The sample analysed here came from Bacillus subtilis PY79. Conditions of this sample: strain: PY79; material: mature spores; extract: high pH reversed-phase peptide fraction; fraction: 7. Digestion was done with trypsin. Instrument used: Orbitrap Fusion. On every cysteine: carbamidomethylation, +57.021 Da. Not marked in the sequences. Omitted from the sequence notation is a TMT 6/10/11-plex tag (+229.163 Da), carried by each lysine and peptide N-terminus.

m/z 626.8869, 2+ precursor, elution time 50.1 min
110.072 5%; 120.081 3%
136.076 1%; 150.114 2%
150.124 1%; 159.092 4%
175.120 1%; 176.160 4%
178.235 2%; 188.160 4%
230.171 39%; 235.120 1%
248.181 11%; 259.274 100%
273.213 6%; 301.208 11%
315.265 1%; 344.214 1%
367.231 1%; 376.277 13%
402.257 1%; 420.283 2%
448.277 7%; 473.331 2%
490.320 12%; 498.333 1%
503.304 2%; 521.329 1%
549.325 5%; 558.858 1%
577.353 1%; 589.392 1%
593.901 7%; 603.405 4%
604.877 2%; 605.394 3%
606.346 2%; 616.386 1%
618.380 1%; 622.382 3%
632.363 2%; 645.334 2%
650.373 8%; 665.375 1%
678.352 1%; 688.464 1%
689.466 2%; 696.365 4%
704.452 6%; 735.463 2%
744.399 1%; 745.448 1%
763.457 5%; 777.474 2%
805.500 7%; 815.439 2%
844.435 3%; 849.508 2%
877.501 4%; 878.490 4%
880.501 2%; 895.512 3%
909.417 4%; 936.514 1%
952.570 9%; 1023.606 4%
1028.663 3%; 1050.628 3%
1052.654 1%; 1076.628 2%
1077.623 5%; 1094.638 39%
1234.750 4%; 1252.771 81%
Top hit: AFTTLNK [firm, 99%]
Modifications: only the fixed ones
Molecular formula: C52[13C]8H99N11[15N]2O15
Precursor mass error: -0.0 ppm
Matched intensity: 48%
Backbone bonds with an ion: 6 of 6
Species: Bacillus subtilis
Neutral mass: 1251.759 Da
Explained peaks:
| m/z | ion |
|---|---|
| 376.28 | y1 |
| 490.32 | y2 |
| 603.41 | y3 |
| 704.45 | y4 |
| 805.50 | y5 |
| 952.57 | y6 |
| 301.21 | b1 |
| 448.28 | b2 |
| 549.33 | b3 |
| 650.37 | b4 |
| 763.46 | b5 |
| 877.50 | b6 |
| 344.21 | y4-NH3++ |
| 632.36 | b4-H2O |
| 745.45 | b5-H2O |
| 273.21 | a1 |
| 420.28 | a2 |
| 521.33 | a3 |
| 622.38 | a4 |
| 735.46 | a5 |
| 849.51 | a6 |
| 618.38 | p-NH3++ |
| 1252.77 | p |
| 120.08 | imm F |
| 230.17 | tag ion |